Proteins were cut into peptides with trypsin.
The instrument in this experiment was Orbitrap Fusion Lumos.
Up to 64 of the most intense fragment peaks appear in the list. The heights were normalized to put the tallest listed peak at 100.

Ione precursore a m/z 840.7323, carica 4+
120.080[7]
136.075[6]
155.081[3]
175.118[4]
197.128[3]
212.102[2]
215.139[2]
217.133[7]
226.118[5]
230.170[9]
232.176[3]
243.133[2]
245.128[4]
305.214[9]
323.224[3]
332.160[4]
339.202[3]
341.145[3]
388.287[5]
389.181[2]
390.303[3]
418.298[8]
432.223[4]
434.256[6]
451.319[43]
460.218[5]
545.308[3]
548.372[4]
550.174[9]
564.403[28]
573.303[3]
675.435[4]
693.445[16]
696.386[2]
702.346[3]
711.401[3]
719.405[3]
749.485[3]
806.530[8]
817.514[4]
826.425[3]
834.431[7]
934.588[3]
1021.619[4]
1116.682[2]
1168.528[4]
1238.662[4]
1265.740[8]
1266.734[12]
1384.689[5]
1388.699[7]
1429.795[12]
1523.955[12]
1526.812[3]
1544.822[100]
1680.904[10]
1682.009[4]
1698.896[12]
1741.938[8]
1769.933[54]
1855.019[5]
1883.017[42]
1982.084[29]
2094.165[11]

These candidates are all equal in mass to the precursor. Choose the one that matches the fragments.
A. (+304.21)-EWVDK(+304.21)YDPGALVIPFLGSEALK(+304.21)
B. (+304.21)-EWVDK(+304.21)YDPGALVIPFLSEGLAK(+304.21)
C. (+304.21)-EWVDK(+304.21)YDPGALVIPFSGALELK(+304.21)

C; (+304.21)-EWVDK(+304.21)YDPGALVIPFSGALELK(+304.21). Per candidate, the matched b and y ions number 15 for A, 14 for B and 18 for C.

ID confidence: 99%
Ions assigned: {"120.080": "imm. F", "136.075": "imm. Y", "155.081": "internal PG", "215.139": "internal LE-CO", "217.133": "internal PF-CO", "226.118": "internal PGA", "243.133": "internal LE", "245.128": "internal PF", "305.214": "cleaved tag", "332.160": "internal PFS", "339.202": "internal PGAL", "341.145": "internal DPGA", "389.181": "internal PFSG", "434.256": "b1", "451.319": "y1", "460.218": "internal PFSGA", "564.403": "y2", "573.303": "internal PFSGAL", "675.435": "y3-H2O", "693.445": "y3", "711.401": "internal DK(+304.21)Y", "719.405": "b3", "806.530": "y4", "826.425": "internal DK(+304.21)YD", "834.431": "b4", "934.588": "y6", "1021.619": "y7", "1265.740": "y9", "1266.734": "b5", "1429.795": "b6", "1526.812": "b7-H2O", "1544.822": "b7", "1698.896": "b9", "1741.938": "a10", "1769.933": "b10", "1855.019": "a11", "1883.017": "b11", "1982.084": "b12", "2094.165": "y17"}